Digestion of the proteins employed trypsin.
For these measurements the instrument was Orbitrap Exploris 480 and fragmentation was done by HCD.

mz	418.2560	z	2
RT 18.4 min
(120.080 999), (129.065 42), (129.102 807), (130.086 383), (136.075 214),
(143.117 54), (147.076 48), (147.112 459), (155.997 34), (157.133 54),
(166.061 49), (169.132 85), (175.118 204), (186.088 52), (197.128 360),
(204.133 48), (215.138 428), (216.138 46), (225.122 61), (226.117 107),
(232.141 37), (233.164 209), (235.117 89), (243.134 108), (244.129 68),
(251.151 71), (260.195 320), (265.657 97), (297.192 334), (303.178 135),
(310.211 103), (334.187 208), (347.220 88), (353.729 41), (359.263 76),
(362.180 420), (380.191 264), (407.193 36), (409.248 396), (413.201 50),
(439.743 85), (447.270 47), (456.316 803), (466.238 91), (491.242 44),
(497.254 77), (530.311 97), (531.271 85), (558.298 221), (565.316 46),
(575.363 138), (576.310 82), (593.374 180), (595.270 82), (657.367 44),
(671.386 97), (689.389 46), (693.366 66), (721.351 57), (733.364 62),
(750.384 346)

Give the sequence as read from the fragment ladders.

Precursor m/z = 418.2560, charge = 2+, neutral mass = 834.497 Da.

Take water plus a proton (19.018) as the start and read the y series from the C-terminus:
y1 147.112: +128.094 = K
y2 260.195: +113.083 = L/I
y3 359.263: +99.068 = V
y4 456.316: +97.053 = P
y5 593.374: +137.058 = H
End of the y ladder to MH+: 242.13 = maybe E + L/I, or K + N; order not shown

b series, read from the N-terminus, starting from a proton (1.007):
b2 243.134: +242.127 = maybe E + L/I, or K + N; order not shown
b3 380.191: +137.057 = H
b5 576.310: +196.119 = maybe P + V; order not shown
b6 689.389: +113.079 = L/I
(MH+ - H2O) less the final b ion: 128.11 = K

The steps fix [242.127 Da]HPVLK, where a mass stands for residues that they leave open. Any L could be I.

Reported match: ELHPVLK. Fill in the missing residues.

242.127: EL, 242.127 by calculation
Peptide mass: 834.496 Da (calculated).

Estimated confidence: 0.99
Interpreted peaks: y1 = 147.11; y2 = 260.20; y3 = 359.26; y4 = 456.32; y5 = 593.37; y5²⁺ = 297.19; y6²⁺ = 353.73; b2 = 243.13; b3 = 380.19; b5 = 576.31; b6 = 689.39; y1-H2O = 129.10; y1-NH3 = 130.09; b2-H2O = 225.12; b3-H2O = 362.18; b5-H2O = 558.30; b6-H2O = 671.39; a2 = 215.14; precursor-H2O²⁺ = 409.25; internal PV-CO = 169.13; internal PV = 197.13; internal HP = 235.12; internal LH = 251.15; internal PVL = 310.21; internal HPV = 334.19; internal LHPV = 447.27